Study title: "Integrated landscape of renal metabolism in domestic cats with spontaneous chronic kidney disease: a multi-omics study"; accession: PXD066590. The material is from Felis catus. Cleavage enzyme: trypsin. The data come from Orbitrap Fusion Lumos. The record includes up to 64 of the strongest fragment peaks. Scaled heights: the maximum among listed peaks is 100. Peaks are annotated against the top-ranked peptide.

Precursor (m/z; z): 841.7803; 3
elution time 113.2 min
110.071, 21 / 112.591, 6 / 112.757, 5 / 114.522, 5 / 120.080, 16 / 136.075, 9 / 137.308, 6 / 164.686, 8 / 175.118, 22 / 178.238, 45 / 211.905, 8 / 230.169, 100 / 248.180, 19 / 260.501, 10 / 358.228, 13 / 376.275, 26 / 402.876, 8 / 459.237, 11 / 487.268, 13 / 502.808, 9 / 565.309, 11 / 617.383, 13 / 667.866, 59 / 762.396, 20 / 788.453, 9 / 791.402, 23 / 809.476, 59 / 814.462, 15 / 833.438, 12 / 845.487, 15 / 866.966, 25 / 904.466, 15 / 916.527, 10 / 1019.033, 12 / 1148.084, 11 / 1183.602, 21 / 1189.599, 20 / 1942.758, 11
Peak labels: imm F (120.08), y1 (175.12), cleaved tag (230.17), b1 (358.23), b2 (487.27), y5 (565.31), y10++ (667.87), b5 (762.40), y7 (791.40), b6 (833.44), b13++ (866.97), b7 (904.47), y18++ (1019.03), b10 (1189.60)
Proposed peptides:
* [+229.1629]-QEGFAAALGDGK[+229.1629]EPEGVFSR, 90%
Modifications: a TMT 6/10/11-plex tag on the N-terminus and a TMT 6/10/11-plex tag on K12 | Mass error: +0.8 ppm | From protein: Mitochondrial ribosomal protein L20 (A0ABI7YH77) | Position in protein: 203-222 | Taxon: Felis catus | Observed mass: 2522.319 Da